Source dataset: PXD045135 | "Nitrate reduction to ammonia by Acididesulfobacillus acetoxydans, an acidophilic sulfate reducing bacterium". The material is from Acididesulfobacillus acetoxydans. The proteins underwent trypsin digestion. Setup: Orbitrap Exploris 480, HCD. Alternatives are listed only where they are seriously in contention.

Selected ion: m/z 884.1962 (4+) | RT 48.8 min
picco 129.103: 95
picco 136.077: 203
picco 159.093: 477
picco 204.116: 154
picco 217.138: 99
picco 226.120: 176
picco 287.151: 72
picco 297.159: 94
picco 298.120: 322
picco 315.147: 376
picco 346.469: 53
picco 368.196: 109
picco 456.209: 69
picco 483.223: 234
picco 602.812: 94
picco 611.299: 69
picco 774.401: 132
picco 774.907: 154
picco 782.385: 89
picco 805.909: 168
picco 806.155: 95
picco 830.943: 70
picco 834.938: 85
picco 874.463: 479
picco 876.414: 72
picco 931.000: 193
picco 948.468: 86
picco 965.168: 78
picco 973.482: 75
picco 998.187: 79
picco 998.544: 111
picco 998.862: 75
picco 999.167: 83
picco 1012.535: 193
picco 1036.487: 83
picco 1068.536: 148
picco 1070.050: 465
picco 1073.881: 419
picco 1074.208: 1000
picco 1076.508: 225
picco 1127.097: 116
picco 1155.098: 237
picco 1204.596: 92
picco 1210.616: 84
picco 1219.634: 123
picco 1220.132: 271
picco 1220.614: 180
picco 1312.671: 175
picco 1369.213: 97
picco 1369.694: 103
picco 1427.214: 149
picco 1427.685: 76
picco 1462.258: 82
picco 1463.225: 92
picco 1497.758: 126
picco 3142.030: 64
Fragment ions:
* 1076.508 = y10
* 1204.596 = y11 +K
* 602.812 = y11^2
* 774.401 = y14^2 +MLV
* 830.943 = y15^2 +L
* 874.463 = y16^2 +S
* 931.000 = y17^2 +L
* 1012.535 = y18^2 +Y
* 1070.050 = y19^2 +D
* 1155.098 = y21^2 +GI
* 1219.634 = y22^2 +E
* 1312.671 = y24^2 +GE
* 1369.213 = y25^2 +L
* 1462.258 = y27^2 +AD
* 1497.758 = y28^2 +A
* 1073.881 = y30^3 +PQ
* 315.147 = b2 +WQ
* 611.299 = b5 +PQA
* 948.468 = b26^3
* 1210.616 = y22-18^2
* 298.120 = b2-17
* 1220.614 = b22-18^2
* 287.151 = a2
* 226.120 = int(QP)
* 297.159 = int(PQA)
* 368.196 = int(PQAA)
* 483.223 = int(PQAAD)
* 136.077 = imm. Y
* 159.093 = imm. W
* 774.907 = y14^2 iso1
* 1074.208 = y30^3 iso1
* 1220.132 = y22^2 iso1
Rank 1: WQPQAADLGEEGIDYLSLMLVKGAKEEENSGR
Posterior probability: 99%
Calculated monoisotopic mass: 3532.7144 Da
Intensity explained: 75%
Bonds covered: 16 of 31
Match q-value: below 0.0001
Protein's organism: Acididesulfobacillus acetoxydans